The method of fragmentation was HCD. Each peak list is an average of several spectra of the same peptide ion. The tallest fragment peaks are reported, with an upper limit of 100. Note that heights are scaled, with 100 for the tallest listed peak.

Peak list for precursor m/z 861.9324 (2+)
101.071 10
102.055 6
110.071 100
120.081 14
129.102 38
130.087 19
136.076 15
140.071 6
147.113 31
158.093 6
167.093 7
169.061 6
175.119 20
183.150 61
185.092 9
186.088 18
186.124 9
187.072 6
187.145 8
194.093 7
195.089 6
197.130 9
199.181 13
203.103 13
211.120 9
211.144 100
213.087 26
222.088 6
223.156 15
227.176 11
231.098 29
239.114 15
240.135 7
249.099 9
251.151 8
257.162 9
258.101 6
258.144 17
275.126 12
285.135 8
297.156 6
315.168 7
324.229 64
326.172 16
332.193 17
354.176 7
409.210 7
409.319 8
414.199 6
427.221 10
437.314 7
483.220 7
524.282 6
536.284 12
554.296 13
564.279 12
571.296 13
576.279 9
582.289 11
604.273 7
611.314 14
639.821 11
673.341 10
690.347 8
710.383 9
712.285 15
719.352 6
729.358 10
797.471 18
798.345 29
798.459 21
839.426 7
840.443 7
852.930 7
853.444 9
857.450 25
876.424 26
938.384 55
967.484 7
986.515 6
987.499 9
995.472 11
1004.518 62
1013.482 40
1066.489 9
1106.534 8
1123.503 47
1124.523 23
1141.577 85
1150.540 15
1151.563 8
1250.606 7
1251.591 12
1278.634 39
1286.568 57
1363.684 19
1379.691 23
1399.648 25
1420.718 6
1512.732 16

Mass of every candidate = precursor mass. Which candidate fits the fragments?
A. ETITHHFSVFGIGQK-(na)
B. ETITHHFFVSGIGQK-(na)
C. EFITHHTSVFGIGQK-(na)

B

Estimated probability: 99%
Fragment assignments: 110.071 [immonium H] | 1141.577 [y10] | 1004.518 [y9] | 1013.482 [b8] | 1278.634 [y11] | 231.098 [b2] | 213.087 [b2-H2O] | 857.450 [y8] | 1379.691 [y12] | 258.144 [internal SGI] | 326.172 [b3-H2O] | 611.314 [y6] | 120.081 [immonium F] | 203.103 [a2] | 554.296 [a5] | 571.296 [y10++] | 564.279 [b5-H2O] | 582.289 [b5] | 995.472 [b8-H2O] | 639.821 [y11++] | 101.071 [immonium Q] | 427.221 [b4-H2O] | 987.499 [y9-NH3] | 853.444 [precursor-H2O++ 13C] | 710.383 [y7] | 690.347 [y12++] | 315.168 [internal SGIG] | 240.135 [internal SGI-H2O] | 852.930 [precursor-H2O++] | 354.176 [y3] | 524.282 [y5] | 102.055 [a1] | 986.515 [y9-H2O] | 719.352 [b6] | 297.156 [y2]